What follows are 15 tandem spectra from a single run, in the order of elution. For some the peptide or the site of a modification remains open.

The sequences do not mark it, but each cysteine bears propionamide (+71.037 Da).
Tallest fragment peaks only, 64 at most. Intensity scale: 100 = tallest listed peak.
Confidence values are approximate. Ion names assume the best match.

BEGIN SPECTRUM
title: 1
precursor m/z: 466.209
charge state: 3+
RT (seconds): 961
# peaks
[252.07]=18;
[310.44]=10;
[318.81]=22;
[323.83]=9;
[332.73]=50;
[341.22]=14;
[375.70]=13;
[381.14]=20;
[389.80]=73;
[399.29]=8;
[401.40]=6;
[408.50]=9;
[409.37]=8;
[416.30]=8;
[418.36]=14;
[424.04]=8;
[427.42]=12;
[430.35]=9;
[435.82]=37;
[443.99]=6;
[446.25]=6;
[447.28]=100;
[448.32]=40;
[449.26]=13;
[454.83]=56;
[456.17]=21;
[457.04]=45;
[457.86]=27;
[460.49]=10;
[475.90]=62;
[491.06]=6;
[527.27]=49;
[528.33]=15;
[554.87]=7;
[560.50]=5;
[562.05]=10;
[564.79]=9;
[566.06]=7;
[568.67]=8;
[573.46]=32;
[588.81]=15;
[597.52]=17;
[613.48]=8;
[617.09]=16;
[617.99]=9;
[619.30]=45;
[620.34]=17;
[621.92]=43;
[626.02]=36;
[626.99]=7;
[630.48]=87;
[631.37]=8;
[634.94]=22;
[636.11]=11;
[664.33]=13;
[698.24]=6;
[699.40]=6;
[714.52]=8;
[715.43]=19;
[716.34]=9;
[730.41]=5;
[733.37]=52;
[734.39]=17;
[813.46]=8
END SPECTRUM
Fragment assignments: y4 at 447.28; y6 at 619.30; y6++ at 310.44; y7 at 733.37; y8++ at 435.82; y10++ at 573.46; y11++ at 630.48; b2 at 252.07; b3 at 399.29; b4 at 527.27; b5 at 664.33; b5++ at 332.73; b6++ at 389.80; b7++ at 418.36; b8++ at 475.90; b9++ at 568.67; b10++ at 597.52; b11++ at 626.02; parent-H2O+++ at 460.49; y4 isotope at 448.32; b4 isotope at 528.33; y6 isotope at 620.34; y7 isotope at 734.39
Top hit: HNFQHNGDWGGK - secure
Modifications: none; Cleavages seen: 11 of 11; Stretches of unproven order: none

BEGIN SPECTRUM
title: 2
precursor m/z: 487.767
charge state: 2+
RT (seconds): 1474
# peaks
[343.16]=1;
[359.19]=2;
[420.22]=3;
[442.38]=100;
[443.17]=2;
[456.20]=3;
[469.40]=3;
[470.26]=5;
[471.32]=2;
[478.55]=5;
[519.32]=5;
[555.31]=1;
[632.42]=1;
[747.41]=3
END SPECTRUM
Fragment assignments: y4 at 420.22; y5 at 519.32; y7 at 747.41; b3 at 343.16; b4 at 456.20; b5 at 555.31
Top hit: LNDIVGTSR - probable
Modifications: none; Cleavages seen: 4 of 8; Stretches of unproven order: L1-N2, G6-R9

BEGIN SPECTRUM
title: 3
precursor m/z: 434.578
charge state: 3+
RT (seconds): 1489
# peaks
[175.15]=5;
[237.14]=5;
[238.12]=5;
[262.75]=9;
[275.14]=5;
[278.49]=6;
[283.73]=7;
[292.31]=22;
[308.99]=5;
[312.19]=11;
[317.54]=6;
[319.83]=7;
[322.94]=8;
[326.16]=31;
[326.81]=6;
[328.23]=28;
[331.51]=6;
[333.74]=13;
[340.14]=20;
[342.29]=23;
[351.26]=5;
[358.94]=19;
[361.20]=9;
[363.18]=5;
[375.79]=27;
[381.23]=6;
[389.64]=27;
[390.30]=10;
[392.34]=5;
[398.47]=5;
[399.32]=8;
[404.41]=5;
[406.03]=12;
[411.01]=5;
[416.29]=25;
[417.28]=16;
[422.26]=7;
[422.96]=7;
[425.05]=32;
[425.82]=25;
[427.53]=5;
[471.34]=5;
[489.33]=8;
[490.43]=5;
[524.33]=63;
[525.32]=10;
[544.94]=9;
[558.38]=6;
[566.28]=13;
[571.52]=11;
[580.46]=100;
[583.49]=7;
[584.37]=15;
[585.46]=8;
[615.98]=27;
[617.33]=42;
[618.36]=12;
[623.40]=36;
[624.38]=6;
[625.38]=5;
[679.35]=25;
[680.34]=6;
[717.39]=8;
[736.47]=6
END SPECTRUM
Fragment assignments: y3 at 361.20; y4 at 524.33; y4++ at 262.75; y5 at 623.40; y5++ at 312.19; y6 at 736.47; y9++ at 544.94; y10++ at 580.46; y11++ at 615.98; b4 at 351.26; b6 at 566.28; b6++ at 283.73; b7 at 679.35; b7++ at 340.14; b8++ at 389.64; b9++ at 471.34; y10-H2O++ at 571.52; y4 isotope at 525.32; y5 isotope at 624.38; b7 isotope at 680.34
Top hit: AAAHSQIVYLTK - secure
Modifications: none; Cleavages seen: 8 of 11; Stretches of unproven order: S5-Q6, L10-K12

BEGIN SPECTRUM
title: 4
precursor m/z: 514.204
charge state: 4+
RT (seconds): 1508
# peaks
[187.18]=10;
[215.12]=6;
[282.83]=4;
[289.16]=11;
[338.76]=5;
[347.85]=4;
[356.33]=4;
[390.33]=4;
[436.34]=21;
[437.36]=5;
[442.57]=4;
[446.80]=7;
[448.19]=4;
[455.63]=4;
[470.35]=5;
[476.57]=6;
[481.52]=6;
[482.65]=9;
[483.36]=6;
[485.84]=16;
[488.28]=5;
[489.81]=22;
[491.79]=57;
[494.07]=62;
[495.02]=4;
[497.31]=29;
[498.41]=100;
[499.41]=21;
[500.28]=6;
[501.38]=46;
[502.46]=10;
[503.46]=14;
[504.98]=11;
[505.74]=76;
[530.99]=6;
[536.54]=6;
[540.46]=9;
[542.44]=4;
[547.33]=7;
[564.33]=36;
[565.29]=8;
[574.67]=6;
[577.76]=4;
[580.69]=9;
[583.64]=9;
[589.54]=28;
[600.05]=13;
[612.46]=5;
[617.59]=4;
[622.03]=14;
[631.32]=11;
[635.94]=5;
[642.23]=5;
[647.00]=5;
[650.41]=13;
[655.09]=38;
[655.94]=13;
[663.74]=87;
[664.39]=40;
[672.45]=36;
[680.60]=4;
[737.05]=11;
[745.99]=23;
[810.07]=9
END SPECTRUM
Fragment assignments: y2 at 289.16; y3 at 436.34; y4 at 564.33; y13+++ at 580.69; b9++ at 622.03; b10++ at 672.45; b11++ at 745.99; b12++ at 810.07; b12+++ at 540.46; b13+++ at 589.54; y4-NH3 at 547.33; b11-H2O++ at 737.05; y3 isotope at 437.36; y4 isotope at 565.29
Top hit: WQDYHHMDETM[Oxidation]QM[Oxidation]NR - favoured or WQDYHHM[Oxidation]DETMQM[Oxidation]NR - outside chance
The peaks do not settle the modification site.

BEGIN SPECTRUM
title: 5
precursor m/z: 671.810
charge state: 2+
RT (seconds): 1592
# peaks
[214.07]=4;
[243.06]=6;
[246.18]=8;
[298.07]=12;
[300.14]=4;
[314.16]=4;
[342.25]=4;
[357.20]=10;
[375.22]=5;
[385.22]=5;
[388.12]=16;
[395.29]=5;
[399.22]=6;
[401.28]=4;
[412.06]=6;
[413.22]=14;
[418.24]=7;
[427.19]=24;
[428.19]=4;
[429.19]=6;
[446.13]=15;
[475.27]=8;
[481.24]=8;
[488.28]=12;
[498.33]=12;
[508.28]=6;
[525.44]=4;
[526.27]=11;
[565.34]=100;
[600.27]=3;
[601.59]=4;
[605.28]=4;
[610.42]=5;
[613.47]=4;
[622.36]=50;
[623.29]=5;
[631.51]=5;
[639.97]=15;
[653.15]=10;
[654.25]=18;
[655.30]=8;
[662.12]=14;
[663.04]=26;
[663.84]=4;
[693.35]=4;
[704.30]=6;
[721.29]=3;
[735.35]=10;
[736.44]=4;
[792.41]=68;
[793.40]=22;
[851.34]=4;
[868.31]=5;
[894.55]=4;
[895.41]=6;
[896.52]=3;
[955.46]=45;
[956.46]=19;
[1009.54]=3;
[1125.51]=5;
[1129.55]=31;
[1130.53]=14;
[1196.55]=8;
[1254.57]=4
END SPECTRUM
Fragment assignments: y4 at 475.27; y5 at 622.36; y6 at 735.35; y7 at 792.41; y8 at 955.46; y9 at 1129.55; y9++ at 565.34; b2 at 214.07; b3 at 388.12; b6 at 721.29; b7 at 868.31; b9 at 1125.51; b10 at 1196.55; y5-NH3 at 605.28; b6-NH3 at 704.30; b7-NH3 at 851.34; a6 at 693.35; parent-H2O++ at 663.04; y5 isotope at 623.29; y6 isotope at 736.44; y7 isotope at 793.40; y8 isotope at 956.46; y9 isotope at 1130.53
Top hit: VNCYGLM[Oxidation]EQAK - secure
Modifications: oxidation on M7; Cleavages seen: 8 of 10; Stretches of unproven order: V1-N2, E8-Q9

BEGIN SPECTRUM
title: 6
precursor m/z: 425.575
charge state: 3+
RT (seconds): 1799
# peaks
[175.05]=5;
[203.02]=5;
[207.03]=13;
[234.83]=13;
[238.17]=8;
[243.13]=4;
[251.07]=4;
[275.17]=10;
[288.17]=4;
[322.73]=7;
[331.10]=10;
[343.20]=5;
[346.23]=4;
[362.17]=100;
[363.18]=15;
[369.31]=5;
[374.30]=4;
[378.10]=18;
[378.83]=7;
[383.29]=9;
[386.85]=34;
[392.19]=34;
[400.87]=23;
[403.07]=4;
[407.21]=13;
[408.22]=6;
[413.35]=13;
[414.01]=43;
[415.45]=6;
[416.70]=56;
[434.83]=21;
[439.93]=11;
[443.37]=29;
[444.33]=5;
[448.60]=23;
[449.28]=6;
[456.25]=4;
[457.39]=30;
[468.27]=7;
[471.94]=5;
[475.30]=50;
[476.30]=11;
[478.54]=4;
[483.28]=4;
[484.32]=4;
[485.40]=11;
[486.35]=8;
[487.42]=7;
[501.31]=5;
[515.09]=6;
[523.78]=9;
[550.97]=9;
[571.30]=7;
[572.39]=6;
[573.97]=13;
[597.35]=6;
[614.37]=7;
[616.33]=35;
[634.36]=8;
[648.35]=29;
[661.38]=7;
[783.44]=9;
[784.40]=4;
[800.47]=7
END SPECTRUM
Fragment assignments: y3 at 275.17; y4 at 362.17; y5 at 475.30; y5++ at 238.17; y6 at 661.38; y6++ at 331.10; y10++ at 573.97; b4 at 485.40; b5 at 614.37; b6 at 800.47; b6++ at 400.87; b7++ at 457.39; b4-NH3 at 468.27; y4 isotope at 363.18; y5 isotope at 476.30
Top hit: KKIDEWISAGK - secure
Modifications: none; Cleavages seen: 6 of 10; Stretches of unproven order: K2-D4, A9-K11

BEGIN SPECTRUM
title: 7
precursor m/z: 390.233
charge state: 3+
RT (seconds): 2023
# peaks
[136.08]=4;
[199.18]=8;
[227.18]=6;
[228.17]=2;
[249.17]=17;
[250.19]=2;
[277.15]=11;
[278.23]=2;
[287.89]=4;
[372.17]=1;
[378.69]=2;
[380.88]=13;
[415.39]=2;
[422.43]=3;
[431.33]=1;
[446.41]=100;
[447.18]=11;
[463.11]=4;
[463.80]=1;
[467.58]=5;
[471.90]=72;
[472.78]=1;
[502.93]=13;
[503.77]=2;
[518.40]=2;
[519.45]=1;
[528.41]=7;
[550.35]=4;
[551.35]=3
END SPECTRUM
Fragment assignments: y7++ at 415.39; y7+++ at 277.15; y8++ at 471.90; y9++ at 528.41; b2 at 227.18; b9-H2O++ at 502.93; a2 at 199.18
Top hit: LIINHFVANK - probable
Modifications: none; Cleavages seen: 3 of 9; Stretches of unproven order: N4-K10

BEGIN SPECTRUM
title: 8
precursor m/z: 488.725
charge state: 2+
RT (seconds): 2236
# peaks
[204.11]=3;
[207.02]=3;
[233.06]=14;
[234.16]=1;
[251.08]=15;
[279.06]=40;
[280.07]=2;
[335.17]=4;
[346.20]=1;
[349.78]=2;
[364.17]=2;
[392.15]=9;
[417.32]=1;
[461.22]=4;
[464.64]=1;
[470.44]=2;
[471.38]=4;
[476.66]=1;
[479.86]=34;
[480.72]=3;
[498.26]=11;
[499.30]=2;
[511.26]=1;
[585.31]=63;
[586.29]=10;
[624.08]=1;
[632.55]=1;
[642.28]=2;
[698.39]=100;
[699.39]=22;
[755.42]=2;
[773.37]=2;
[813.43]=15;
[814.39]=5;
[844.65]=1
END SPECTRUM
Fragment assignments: y2 at 204.11; y3 at 335.17; y4 at 498.26; y5 at 585.31; y6 at 698.39; y7 at 813.43; b2 at 279.06; b3 at 392.15; b5 at 642.28; b6 at 773.37; b4-H2O at 461.22; a2 at 251.08; a3 at 364.17; parent-H2O++ at 479.86; y4 isotope at 499.30; y5 isotope at 586.29; y6 isotope at 699.39; y7 isotope at 814.39
Top hit: YDISYMGK - secure
Modifications: none; Cleavages seen: 6 of 7; Stretches of unproven order: G7-K8

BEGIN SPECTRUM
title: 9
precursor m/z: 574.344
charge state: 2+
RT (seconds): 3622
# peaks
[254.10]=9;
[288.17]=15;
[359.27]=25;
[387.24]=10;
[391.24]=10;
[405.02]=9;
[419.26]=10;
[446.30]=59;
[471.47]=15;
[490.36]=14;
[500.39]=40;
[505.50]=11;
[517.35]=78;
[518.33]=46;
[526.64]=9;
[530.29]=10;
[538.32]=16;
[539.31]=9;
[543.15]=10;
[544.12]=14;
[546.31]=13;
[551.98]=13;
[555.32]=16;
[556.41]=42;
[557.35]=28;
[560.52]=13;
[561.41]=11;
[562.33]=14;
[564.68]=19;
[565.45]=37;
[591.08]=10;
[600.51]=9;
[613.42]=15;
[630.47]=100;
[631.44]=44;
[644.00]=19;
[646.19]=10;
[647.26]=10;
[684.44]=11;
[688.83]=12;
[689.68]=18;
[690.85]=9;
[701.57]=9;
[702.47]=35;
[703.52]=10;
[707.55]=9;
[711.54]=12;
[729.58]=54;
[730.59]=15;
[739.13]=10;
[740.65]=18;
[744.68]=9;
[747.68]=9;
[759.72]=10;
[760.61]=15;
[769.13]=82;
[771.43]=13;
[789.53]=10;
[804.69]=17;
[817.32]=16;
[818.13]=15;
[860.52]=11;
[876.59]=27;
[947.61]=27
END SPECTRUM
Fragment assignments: y2 at 288.17; y3 at 359.27; y4 at 446.30; y5 at 517.35; y6 at 630.47; y7 at 729.58; y8 at 876.59; y9 at 947.61; b4 at 419.26; b7 at 702.47; b8 at 789.53; b9 at 860.52; y7-H2O at 711.54; b3-H2O at 254.10; b7-H2O at 684.44; a4 at 391.24; b6-H2O or y6-NH3 at 613.42; parent-H2O++ at 565.45; b7 isotope at 703.52; y7 isotope at 730.59
Top hit: LSAFVLASALR - secure
Modifications: none; Cleavages seen: 8 of 10; Stretches of unproven order: L1-S2, L10-R11

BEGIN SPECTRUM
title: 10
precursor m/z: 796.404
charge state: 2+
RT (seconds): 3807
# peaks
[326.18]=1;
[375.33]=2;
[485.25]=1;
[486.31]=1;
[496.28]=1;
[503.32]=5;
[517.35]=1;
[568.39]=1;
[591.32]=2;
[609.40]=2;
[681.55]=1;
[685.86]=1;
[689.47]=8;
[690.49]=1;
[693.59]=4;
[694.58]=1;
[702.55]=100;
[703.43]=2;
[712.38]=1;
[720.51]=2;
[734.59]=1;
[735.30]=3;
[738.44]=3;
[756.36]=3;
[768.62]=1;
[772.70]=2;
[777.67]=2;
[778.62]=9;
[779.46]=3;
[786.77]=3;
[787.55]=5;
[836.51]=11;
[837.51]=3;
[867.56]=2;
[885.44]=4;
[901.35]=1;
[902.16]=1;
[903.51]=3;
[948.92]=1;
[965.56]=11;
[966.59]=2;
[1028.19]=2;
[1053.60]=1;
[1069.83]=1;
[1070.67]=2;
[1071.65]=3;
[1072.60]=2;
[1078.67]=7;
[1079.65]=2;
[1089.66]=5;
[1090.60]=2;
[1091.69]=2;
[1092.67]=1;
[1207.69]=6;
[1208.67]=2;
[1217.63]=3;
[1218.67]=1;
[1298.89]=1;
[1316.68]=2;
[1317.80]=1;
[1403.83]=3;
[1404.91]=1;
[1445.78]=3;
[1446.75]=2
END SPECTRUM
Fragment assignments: y3 at 375.33; y4 at 503.32; y5 at 689.47; y6 at 836.51; y7 at 965.56; y8 at 1078.67; y9 at 1207.69; y11 at 1403.83; y11++ at 702.55; b7 at 756.36; b8 at 903.51; b9 at 1089.66; b10 at 1217.63; b11 at 1316.68; b12 at 1445.78; b6-H2O at 609.40; b7-H2O at 738.44; b8-H2O at 885.44; b9-H2O at 1071.65; parent-H2O++ at 787.55; y5 isotope at 690.49; y6 isotope at 837.51; y7 isotope at 966.59; b9-H2O isotope at 1072.60; y8 isotope at 1079.65; b9 isotope at 1090.60; y9 isotope at 1208.67; b10 isotope at 1218.67; b11 isotope at 1317.80; y11 isotope at 1404.91; b12 isotope at 1446.75
Top hit: STPVELEFWQVEK - secure
Modifications: none; Cleavages seen: 10 of 12; Stretches of unproven order: S1-T2, P3-V4

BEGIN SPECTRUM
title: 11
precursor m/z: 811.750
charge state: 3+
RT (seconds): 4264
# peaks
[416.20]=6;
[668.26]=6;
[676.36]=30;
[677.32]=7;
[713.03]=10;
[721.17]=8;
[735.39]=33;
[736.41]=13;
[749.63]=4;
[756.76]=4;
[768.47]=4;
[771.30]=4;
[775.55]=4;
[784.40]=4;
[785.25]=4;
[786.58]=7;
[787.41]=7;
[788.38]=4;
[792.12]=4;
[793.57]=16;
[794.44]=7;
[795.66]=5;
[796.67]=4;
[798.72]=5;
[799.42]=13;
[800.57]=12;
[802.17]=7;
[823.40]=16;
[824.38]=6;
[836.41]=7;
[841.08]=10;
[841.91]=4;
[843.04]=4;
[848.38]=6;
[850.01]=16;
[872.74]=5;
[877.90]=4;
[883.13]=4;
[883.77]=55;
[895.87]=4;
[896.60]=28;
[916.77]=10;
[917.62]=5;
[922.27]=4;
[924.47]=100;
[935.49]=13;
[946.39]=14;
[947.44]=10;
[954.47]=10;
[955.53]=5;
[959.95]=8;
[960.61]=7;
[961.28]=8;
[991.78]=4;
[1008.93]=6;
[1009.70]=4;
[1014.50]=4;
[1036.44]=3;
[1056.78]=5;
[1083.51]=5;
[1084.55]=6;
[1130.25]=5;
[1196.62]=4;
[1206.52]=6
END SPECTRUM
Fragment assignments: y6 at 735.39; y7 at 848.38; y8 at 935.49; y16++ at 896.60; b7 at 771.30; b15++ at 793.57; b16++ at 850.01; b21++ at 1130.25; b13-H2O++ at 676.36; b16-H2O++ at 841.08; b18-H2O++ at 946.39; y15-NH3++ or y15-H2O++ at 823.40; y6 isotope at 736.41
Top hit: AKEEAIEVEGVITESLPNAMFR - probable
Modifications: none; Cleavages seen: 6 of 21; Stretches of unproven order: A1-I6, V8-E14, P17-F21

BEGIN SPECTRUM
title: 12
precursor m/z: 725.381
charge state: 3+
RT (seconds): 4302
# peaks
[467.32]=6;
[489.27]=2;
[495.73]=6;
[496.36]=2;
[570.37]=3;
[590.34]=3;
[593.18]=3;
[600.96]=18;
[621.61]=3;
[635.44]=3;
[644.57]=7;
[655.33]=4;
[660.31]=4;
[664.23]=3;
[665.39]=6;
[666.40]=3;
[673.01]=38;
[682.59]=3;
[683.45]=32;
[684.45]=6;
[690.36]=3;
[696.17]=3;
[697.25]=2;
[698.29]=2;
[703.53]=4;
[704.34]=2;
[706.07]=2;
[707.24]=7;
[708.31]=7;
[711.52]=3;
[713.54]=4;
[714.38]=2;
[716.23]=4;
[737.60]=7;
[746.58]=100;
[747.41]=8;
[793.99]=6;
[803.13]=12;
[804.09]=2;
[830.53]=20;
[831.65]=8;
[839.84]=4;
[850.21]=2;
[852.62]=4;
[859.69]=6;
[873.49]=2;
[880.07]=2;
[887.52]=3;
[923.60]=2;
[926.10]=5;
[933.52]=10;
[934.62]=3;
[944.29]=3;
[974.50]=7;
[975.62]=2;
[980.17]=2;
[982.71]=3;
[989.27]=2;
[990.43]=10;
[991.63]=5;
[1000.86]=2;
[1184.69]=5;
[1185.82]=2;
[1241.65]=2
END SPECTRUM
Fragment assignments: y4 at 489.27; y5 at 590.34; y8 at 933.52; y9 at 990.43; y11++ at 600.96; y13++ at 673.01; y14++ at 746.58; y15++ at 803.13; y17++ at 923.60; b6 at 570.37; b7 at 683.45; b8 at 830.53; b9 at 887.52; b12 at 1184.69; b13 at 1241.65; b7-H2O at 665.39; b7 isotope at 684.45; b8 isotope at 831.65; y8 isotope at 934.62; b12 isotope at 1185.82
Top hit: AGVTQIIFGSPLGPDMTNSIR - secure
Modifications: none; Cleavages seen: 10 of 20; Stretches of unproven order: A1-T4, Q5-I6, P11-L12, P14-M16, N18-R21

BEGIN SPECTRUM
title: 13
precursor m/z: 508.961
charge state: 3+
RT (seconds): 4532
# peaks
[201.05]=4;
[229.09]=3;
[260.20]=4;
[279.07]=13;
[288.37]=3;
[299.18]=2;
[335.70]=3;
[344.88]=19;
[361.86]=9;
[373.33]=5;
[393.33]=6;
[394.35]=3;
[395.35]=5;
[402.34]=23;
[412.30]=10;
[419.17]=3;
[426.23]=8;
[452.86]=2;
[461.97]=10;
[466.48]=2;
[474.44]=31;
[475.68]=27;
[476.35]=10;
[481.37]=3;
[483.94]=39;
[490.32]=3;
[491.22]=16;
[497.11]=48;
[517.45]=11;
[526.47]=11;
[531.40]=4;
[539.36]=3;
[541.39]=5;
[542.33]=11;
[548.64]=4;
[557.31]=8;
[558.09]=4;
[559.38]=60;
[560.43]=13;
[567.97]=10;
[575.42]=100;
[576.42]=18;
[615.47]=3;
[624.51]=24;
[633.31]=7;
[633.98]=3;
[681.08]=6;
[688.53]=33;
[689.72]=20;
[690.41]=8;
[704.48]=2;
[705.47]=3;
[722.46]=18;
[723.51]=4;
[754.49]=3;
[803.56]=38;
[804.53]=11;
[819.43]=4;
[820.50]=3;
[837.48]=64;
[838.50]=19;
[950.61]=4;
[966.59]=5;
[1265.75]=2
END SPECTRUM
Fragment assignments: y2 at 260.20; y3 at 373.33; y4 at 474.44; y5 at 575.42; y5++ at 288.37; y6 at 688.53; y6++ at 344.88; y7 at 803.56; y7++ at 402.34; y8 at 966.59; y8++ at 483.94; y9++ at 557.31; b3 at 299.18; b4 at 412.30; b5 at 559.38; b6 at 722.46; b6++ at 361.86; b7 at 837.48; b8 at 950.61; b9++ at 526.47; b11 at 1265.75; b11++ at 633.31; y7-H2O++ at 393.33; b4-NH3 at 395.35; b5-H2O at 541.39; b5-NH3 at 542.33; b6-H2O at 704.48; b6-NH3 at 705.47; b7-H2O at 819.43; b9-H2O++ at 517.45; b10-H2O++ at 567.97; b11-H2O++ at 624.51; b12-H2O++ at 681.08; a5 at 531.40; b5 isotope at 560.43; y5 isotope at 576.42; b6 isotope at 723.51; y7 isotope at 804.53; b7 isotope at 838.50
Top hit: QGILFYDITTLLK - secure
Modifications: none; Cleavages seen: 9 of 12; Stretches of unproven order: Q1-I3, L12-K13

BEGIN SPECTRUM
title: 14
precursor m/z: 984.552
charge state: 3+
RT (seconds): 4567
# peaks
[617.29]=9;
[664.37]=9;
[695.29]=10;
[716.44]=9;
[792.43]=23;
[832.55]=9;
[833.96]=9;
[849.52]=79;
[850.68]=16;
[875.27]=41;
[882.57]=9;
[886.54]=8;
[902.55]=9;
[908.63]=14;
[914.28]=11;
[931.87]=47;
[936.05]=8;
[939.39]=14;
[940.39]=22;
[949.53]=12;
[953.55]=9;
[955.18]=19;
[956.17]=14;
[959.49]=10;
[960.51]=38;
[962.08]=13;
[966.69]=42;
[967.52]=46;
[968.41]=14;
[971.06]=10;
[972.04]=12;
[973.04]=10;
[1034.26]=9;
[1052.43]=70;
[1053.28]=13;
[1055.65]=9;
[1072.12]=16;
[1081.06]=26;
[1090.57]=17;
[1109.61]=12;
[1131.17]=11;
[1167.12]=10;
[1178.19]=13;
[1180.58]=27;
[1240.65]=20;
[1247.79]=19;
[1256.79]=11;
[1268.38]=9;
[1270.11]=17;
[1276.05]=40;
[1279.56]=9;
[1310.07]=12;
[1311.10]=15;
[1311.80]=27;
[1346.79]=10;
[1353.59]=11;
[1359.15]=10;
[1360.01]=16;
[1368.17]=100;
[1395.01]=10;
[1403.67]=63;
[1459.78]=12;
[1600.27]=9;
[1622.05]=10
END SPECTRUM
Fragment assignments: y8 at 792.43; y9 at 849.52; y11 at 1090.57; b9 at 967.52; b16++ at 875.27; b17++ at 931.87; b19++ at 1052.43; b20++ at 1081.06; b21++ at 1109.61; b22++ at 1167.12; b23++ at 1240.65; b24++ at 1276.05; b25++ at 1311.10; b26++ at 1368.17; b27++ at 1403.67; y10-H2O at 959.49; y10-NH3 at 960.51; b9-H2O at 949.53; y9 isotope at 850.68; b9 isotope at 968.41
Top hit: EIVVPTEQAAKDILIQLLQGGDFAALAK - probable
Modifications: none; Cleavages seen: 12 of 27; Stretches of unproven order: E1-A9, A10-Q16, L18-Q19

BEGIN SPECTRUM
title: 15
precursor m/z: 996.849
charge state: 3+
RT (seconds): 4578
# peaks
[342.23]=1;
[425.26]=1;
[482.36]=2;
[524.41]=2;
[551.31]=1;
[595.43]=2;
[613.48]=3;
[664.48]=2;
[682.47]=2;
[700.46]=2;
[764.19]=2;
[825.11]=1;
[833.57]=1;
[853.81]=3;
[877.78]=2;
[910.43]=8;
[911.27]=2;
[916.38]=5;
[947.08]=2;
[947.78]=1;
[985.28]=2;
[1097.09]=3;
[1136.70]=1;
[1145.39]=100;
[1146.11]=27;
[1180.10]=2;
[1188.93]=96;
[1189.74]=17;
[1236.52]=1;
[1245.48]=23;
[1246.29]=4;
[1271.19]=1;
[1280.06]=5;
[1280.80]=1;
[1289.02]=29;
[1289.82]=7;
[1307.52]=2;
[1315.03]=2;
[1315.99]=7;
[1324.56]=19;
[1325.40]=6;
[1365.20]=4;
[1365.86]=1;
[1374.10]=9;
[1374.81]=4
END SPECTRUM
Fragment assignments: y17++ at 947.08; y20++ at 1145.39; y21++ at 1188.93; y22++ at 1245.48; y23++ at 1289.02; y24++ at 1324.56; y25++ at 1374.10; y25+++ at 916.38; b6 at 613.48; b6-H2O at 595.43; b7-H2O at 682.47
Top hit: IEVASLSPWLAQTVADMLTEGFQEKPK - probable
Modifications: none; Cleavages seen: 7 of 26; Stretches of unproven order: I1-E2, P8-L10, A11-K27

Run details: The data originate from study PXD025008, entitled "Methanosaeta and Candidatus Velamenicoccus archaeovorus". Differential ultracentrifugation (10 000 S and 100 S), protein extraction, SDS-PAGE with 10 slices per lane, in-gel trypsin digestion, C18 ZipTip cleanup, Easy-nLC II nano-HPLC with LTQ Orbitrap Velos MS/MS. Sample details: run type: fraction series; organism: Methanosaeta and Candidatus Velamenicoccus archaeovorus (enrichment culture); material: cells; medium: methanogenic medium with limonene as carbon source; extract: 10 000 S pellet (10kS cells); fraction: gel slice 10. Proteins were subjected to digestion with trypsin. Spectra from LTQ Orbitrap Velos, fragmentation method CID. Fragment tolerance: 0.5 m/z.